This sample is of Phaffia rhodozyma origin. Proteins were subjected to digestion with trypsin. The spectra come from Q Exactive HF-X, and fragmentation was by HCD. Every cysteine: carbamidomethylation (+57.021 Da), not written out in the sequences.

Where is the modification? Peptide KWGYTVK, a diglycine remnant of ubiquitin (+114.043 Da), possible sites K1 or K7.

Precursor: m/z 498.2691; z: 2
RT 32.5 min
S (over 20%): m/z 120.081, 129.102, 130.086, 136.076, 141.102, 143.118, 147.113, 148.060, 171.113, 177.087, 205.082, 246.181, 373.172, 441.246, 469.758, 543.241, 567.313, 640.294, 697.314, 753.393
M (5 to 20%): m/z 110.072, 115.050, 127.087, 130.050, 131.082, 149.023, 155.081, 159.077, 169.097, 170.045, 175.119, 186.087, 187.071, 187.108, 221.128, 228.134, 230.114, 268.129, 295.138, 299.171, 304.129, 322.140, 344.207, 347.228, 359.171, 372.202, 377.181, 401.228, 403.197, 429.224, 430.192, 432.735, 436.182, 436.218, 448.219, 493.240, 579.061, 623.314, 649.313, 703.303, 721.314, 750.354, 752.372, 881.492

The site of modification is K1; the peptide is K(gg)WGYTVK. A modification at K1 accounts for y1 at 147.113, y5 at 567.313 and y6 at 753.393, whereas one at K7 does not.

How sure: confident
Peaks accounted for: 567.313 = y5, 147.113 = y1, 129.102 = y1-H2O, 753.393 = y6, 130.086 = y1-NH3, 136.076 = immonium Y, 246.181 = y2, 347.228 = y3, 401.228 = a2, 750.354 = b5, 429.224 = b2, 304.129 = int GYT-H2O, 322.140 = int GYT, 649.313 = b4